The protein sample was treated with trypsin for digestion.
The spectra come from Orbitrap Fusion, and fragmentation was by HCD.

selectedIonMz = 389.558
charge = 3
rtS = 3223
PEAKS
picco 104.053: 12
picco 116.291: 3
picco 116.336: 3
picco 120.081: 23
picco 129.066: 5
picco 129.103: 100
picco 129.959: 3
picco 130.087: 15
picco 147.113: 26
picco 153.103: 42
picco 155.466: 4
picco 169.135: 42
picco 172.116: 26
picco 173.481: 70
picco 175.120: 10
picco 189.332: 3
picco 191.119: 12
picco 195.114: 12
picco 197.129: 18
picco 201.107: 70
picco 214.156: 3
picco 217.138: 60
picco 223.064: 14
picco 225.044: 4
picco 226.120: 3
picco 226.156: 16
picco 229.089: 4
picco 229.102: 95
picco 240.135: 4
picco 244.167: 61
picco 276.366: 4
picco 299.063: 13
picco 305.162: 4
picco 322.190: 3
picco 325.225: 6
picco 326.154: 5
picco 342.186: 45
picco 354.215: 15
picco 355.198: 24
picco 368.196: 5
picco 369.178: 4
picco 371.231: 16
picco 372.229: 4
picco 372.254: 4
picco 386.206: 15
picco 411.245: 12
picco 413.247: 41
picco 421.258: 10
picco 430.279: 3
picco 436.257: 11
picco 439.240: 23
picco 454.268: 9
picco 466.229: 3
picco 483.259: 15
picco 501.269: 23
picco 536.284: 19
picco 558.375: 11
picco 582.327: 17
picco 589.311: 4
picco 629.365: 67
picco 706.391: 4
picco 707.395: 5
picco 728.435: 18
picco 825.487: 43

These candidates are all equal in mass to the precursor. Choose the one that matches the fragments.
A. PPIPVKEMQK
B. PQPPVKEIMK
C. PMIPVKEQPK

(C)
b and y ions that find a matching peak: 2 for A, 2 for B and 11 for C.

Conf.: near certain, 99%
Peak annotations:
147.113 → y1
244.167 → y2
372.229 → y3
501.269 → y4
629.365 → y5
728.435 → y6
825.487 → y7
413.247 → y7++
229.102 → b2
342.186 → b3
439.240 → b4
129.103 → y1-H2O
130.087 → y1-NH3
226.156 → y2-H2O
354.215 → y3-H2O
355.198 → y3-NH3
483.259 → y4-H2O
201.107 → a2
411.245 → a4
169.135 → int(PV-CO)
197.129 → int(PV)
226.120 → int(QP)
325.225 → int(PVK)
368.196 → int(KEQ-H2O)
386.206 → int(KEQ)
454.268 → int(PVKE)
582.327 → int(PVKEQ)
104.053 → immonium M